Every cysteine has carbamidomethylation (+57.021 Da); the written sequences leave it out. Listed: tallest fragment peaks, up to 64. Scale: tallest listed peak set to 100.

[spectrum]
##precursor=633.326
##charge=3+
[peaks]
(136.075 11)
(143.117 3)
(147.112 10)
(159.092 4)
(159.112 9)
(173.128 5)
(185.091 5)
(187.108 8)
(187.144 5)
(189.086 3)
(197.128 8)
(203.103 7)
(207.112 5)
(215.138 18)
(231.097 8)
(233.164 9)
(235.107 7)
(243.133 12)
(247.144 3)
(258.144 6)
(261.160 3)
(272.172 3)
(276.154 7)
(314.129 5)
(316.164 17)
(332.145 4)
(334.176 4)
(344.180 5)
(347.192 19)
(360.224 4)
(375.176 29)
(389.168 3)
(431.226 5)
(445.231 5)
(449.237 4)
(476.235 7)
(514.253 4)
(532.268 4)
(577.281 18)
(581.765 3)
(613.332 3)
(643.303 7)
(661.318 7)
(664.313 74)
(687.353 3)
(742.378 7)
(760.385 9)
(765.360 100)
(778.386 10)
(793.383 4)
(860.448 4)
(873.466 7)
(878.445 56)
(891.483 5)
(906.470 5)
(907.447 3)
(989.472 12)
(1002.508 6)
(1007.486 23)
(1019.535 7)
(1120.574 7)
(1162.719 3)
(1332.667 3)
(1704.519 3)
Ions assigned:
147.112 → y1 +K
276.154 → y2 +E
347.192 → y3 +A
476.235 → y4 +E
577.281 → y5 +T
664.313 → y6 +S
765.360 → y7 +T
878.445 → y8 +L
1007.486 → y9 +E
1120.574 → y10 +L
187.108 → b2 +VS
334.176 → b3 +F
778.386 → b7
891.483 → b8 +L
258.144 → y2-H2O
989.472 → y9-H2O
316.164 → b3-H2O
760.385 → b7-H2O
873.466 → b8-H2O
1002.508 → b9-H2O
159.112 → a2
185.091 → int(TT-H2O)
187.144 → int(LT-CO)
189.086 → int(TS)
197.128 → int(LT-H2O)
203.103 → int(TT)
207.112 → int(SF-CO)
215.138 → int(LT)
231.097 → int(TE)
233.164 → int(FL-CO)
235.107 → int(SF)
243.133 → int(EL)
261.160 → int(FL)
332.145 → int(TTE)
344.180 → int(TEL)
389.168 → int(STEA)
445.231 → int(LTTE)
449.237 → int(SFLT)
Sequence: VSFLTTELELTSTEAEK - 0.99
Modifications: none | Monoisotopic mass: 1896.9568 Da | Intensity explained: 79% | Measured neutral mass: 1896.956 Da

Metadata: Material from Flavobacterium johnsoniae was analysed. Recorded for this sample: strain: CJ1827 (streptomycin-resistant derivative of ATCC 17061); material: cell lysate; medium: Casitone Yeast Extract (CYE); extract: anti-GFP co-immunoprecipitation after DSSO cross-linking. Proteins were subjected to digestion with trypsin. The data come from Q Exactive Plus. Where isotope peaks gave a fragment's charge, it was converted to its singly charged m/z.